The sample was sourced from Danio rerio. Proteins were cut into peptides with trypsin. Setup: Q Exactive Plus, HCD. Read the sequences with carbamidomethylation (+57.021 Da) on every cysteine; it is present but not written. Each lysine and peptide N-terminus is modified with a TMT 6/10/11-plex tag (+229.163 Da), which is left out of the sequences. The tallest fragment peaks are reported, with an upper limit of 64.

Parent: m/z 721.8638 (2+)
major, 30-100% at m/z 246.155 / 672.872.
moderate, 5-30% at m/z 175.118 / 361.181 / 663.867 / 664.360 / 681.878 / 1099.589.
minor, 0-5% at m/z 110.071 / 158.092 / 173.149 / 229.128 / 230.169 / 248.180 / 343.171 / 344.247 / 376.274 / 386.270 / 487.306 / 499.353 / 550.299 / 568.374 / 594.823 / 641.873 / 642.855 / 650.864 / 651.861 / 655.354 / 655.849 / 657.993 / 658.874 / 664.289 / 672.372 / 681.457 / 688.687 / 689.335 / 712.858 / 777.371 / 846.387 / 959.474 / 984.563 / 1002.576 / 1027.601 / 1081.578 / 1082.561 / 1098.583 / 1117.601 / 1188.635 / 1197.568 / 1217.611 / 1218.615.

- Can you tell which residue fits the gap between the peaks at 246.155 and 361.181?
  Gap 115.026: aspartate (D), residue mass 115.027.

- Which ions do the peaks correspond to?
  - 158.092: y1-NH3
- 175.118: y1
- 229.128: y2-NH3
- 230.169: intact tag
- 246.155: y2
- 343.171: y3-H2O
- 361.181: y3
- 386.270: b1
- 499.353: b2
- 550.299: b8-H3PO4(2+)
- 568.374: b3-H3PO4
- 664.289: y6
- 672.872: precursor-H3PO4(2+)
- 681.457: b4-H3PO4
- 712.858: precursor-H2O(2+)
- 777.371: y7
- 846.387: y8-H3PO4
- 959.474: y9-H3PO4
- 984.563: b7-H3PO4
- 1099.589: b8-H3PO4
- 1197.568: b8

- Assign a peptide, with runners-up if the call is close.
  RIS[+79.9663]ISTDDAR (very high)

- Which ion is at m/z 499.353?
  m/z 499.353 is b2: the first 2 residues (RI), charge 1+.

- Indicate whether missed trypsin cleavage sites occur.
  1 (after R1).

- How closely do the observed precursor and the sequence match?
  A theoretical m/z of 721.8637 puts the error at +0.1 ppm.